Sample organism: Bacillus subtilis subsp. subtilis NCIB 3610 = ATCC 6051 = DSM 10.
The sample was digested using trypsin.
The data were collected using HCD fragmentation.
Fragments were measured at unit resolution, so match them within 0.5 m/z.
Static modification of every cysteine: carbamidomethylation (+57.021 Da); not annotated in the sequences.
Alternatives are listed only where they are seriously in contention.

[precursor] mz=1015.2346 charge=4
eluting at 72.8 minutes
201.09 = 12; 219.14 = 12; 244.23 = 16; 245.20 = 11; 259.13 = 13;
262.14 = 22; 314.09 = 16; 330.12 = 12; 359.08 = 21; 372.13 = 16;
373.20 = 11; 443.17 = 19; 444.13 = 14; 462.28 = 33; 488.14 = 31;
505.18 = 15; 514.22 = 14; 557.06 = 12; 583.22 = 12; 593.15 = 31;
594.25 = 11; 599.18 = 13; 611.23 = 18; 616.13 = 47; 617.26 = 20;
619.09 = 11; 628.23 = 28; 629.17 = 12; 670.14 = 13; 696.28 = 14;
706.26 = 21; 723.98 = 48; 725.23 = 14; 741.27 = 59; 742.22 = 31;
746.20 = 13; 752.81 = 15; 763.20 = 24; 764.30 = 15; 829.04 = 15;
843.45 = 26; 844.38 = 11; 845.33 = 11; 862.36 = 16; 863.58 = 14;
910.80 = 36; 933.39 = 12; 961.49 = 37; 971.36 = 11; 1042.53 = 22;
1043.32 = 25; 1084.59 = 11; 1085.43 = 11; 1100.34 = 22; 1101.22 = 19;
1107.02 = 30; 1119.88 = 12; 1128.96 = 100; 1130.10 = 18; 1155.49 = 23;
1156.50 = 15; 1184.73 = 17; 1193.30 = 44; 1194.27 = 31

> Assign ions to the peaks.
  262.14 y2+
  462.28 y4+
  593.15 y5+
  706.26 y6+
  843.45 y7+
  971.36 y8+
  1084.59 y9+
  1155.49 y10+
  829.04 y15++
  1042.53 y18++
  1100.34 y19++
  1128.96 y20++
  1193.30 y21++
  314.09 b3+
  443.17 b4+
  514.22 b5+
  628.23 b6+
  741.27 b7+
  611.23 b6-NH3+
  594.25 y5+ M+1
  629.17 b6+ M+1
  742.22 b7+ M+1
  844.38 y7+ M+1
  1156.50 y10+ M+1

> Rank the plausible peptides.
ALEEANLPFNEQFVAEGDYTYDSGLEALQHLMSLDK
Posterior probability: 99%
Not ruled out: none

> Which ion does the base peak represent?
The peak at m/z 1128.96 is y20++: the last 20 residues (GDYTYDSGLEALQHLMSLDK), charge 2+.

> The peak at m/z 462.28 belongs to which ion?
The signal at m/z 462.28 is annotated y4+: the last 4 residues (SLDK), charge 1+.

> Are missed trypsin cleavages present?
Zero missed sites.